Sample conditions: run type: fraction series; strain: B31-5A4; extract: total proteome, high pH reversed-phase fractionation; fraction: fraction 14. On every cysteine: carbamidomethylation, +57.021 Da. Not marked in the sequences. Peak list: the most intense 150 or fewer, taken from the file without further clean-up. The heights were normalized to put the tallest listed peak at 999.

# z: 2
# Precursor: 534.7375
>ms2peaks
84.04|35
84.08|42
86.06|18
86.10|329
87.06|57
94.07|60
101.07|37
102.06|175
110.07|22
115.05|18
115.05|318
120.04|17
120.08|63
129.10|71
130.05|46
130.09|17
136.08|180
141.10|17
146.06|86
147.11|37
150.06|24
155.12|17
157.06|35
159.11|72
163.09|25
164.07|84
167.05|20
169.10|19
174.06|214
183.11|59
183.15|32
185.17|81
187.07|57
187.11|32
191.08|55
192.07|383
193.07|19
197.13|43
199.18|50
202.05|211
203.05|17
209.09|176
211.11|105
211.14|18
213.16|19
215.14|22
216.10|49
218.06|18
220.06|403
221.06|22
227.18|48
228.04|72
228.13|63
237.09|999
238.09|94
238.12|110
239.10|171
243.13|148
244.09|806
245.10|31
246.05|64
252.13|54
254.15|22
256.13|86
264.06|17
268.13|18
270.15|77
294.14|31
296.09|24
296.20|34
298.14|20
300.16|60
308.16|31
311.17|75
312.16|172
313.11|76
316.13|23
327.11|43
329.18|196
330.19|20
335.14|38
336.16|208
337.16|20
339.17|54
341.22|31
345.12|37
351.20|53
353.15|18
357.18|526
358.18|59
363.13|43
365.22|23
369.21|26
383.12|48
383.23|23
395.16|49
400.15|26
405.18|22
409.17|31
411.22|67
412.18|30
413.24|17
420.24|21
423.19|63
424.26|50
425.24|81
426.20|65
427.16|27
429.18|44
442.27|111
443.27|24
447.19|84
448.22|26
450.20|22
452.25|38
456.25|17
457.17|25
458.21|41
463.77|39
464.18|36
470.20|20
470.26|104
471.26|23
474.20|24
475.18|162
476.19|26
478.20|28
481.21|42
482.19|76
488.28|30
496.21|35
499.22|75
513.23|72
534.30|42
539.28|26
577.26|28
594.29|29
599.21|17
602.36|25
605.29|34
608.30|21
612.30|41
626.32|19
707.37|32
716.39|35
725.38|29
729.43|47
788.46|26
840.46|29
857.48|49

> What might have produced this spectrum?
NELLS(+79.97)WIN (prob. 99%)

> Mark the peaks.
| m/z | ion |
|---|---|
| 84.04 | imm E-H2O |
| 86.10 | imm L/I |
| 87.06 | a1 |
| 102.06 | imm E |
| 115.05 | y1-H2O |
| 216.10 | a2 |
| 228.13 | y2-H2O |
| 244.09 | b2 |
| 245.10 | b2 iso1 |
| 329.18 | a3 |
| 330.19 | a3 iso1 |
| 339.17 | b3-H2O |
| 357.18 | b3 |
| 358.18 | b3 iso1 |
| 442.27 | a4 |
| 443.27 | a4 iso1 |
| 452.25 | b4-H2O |
| 470.26 | b4 |
| 471.26 | b4 iso1 |
| 539.28 | b5-H3PO4 |
| 599.21 | y4 |
| 725.38 | b6-H3PO4 |

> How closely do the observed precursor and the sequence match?
The calculated value is m/z 534.7417, and the resulting error is -7.9 ppm.

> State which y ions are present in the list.
y4.

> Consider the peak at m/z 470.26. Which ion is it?
The identity of the m/z 470.26 peak is b4: the first 4 residues (NELL), charge 1+.